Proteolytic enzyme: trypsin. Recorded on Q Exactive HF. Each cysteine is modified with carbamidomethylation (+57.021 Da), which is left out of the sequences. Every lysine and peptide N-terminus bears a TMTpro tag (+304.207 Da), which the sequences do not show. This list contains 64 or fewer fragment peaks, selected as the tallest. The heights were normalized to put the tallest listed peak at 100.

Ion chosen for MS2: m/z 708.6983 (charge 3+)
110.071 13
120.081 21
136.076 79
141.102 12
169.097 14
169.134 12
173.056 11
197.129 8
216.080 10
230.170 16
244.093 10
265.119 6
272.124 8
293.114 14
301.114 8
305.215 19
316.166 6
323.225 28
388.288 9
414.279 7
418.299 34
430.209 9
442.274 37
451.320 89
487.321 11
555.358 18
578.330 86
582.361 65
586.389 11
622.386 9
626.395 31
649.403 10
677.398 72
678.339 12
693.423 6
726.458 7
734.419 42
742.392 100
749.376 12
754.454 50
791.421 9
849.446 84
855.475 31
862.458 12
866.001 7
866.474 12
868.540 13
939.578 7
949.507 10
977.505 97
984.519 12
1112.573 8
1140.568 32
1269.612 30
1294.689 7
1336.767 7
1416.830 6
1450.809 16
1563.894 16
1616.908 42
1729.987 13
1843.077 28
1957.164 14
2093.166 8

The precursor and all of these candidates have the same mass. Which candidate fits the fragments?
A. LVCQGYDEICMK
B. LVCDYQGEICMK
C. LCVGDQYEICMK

Choice C (LCVGDQYEICMK). The b and y ion matches total 9 for A, 9 for B and 13 for C.

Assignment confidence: 99%
Interpreted peaks: 451.32 y1 +K | 582.36 y2 +M | 742.39 y3 +C | 855.48 y4 +I | 984.52 y5 +E | 418.30 b1 +L | 578.33 b2 +C | 677.40 b3 +V | 734.42 b4 +G | 849.45 b5 +D | 977.51 b6 +Q | 1140.57 b7 +Y | 1269.61 b8 +E | 649.40 a3 | 949.51 a6 | 1112.57 a7 | 173.06 int(GD) | 244.09 int(DQ) | 265.12 int(YE-CO) | 272.12 int(VGD) | 293.11 int(YE) | 301.11 int(GDQ) | 136.08 imm(Y) | 305.22 cleaved tag